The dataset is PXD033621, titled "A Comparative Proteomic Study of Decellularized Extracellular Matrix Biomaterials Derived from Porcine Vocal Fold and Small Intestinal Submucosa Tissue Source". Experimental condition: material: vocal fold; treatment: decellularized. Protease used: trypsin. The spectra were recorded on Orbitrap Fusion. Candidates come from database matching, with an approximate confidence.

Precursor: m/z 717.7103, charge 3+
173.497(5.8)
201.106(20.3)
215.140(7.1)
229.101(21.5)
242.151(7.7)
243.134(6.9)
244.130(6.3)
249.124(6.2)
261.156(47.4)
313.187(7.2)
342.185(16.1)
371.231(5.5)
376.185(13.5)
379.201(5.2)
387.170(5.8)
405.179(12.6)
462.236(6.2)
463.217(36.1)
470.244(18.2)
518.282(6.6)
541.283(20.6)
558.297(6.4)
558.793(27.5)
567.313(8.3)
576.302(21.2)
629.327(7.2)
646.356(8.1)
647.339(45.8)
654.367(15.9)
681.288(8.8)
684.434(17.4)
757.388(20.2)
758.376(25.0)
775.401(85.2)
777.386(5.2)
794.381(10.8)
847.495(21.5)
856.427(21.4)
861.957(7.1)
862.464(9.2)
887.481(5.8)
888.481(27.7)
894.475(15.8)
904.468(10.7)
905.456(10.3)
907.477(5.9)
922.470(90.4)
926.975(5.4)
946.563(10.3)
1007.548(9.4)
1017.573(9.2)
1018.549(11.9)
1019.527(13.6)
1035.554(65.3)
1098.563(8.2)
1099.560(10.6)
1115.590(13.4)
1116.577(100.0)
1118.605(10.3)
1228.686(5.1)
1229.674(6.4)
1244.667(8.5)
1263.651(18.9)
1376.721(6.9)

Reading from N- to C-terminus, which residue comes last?
The residue is lysine (K).

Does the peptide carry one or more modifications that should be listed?
Yes, the following: deamidation on N16.

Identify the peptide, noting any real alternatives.
KIEFEQFLPMLQAISN(+0.98)NK
Confidence in the match: near certain

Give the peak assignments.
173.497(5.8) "?"
201.106(20.3) "internal PM-CO"
215.140(7.1) "internal IE-CO"
229.101(21.5) "internal PM"
242.151(7.7) "internal LQ"
243.134(6.9) "internal IE"
244.130(6.3) "y2-NH3"
249.124(6.2) "?"
261.156(47.4) "y2"
313.187(7.2) "internal LQA"
342.185(16.1) "internal LPM"
371.231(5.5) "b3"
376.185(13.5) "y3"
379.201(5.2) "b6-H2O^2+"
387.170(5.8) "internal FEQ-H2O"
405.179(12.6) "internal FEQ"
462.236(6.2) "?"
463.217(36.1) "y4"
470.244(18.2) "internal PMLQ"
518.282(6.6) "b8^2+"
541.283(20.6) "internal PMLQA"
558.297(6.4) "?"
558.793(27.5) "y10^2+"
567.313(8.3) "?"
576.302(21.2) "y5"
629.327(7.2) "b5-H2O"
646.356(8.1) "?"
647.339(45.8) "b5"
654.367(15.9) "internal PMLQAI"
681.288(8.8) "?"
684.434(17.4) "?"
757.388(20.2) "b6-H2O"
758.376(25.0) "b6-NH3"
775.401(85.2) "b6"
777.386(5.2) "?"
794.381(10.8) "?"
847.495(21.5) "?"
856.427(21.4) "?"
861.957(7.1) "?"
862.464(9.2) "?"
887.481(5.8) "?"
888.481(27.7) "y8"
894.475(15.8) "a7"
904.468(10.7) "b7-H2O"
905.456(10.3) "?"
907.477(5.9) "?"
922.470(90.4) "b7"
926.975(5.4) "?"
946.563(10.3) "?"
1007.548(9.4) "?"
1017.573(9.2) "?"
1018.549(11.9) "?"
1019.527(13.6) "y9"
1035.554(65.3) "b8"
1098.563(8.2) "y10-H2O"
1099.560(10.6) "y10-NH3"
1115.590(13.4) "b9-NH3"
1116.577(100.0) "y10"
1118.605(10.3) "?"
1228.686(5.1) "?"
1229.674(6.4) "?"
1244.667(8.5) "?"
1263.651(18.9) "b10"
1376.721(6.9) "?"

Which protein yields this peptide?
Myosin light chain 1/3, skeletal muscle isoform (A0A8D2BMX3), residues 229 to 246 (shared; other genes: 24).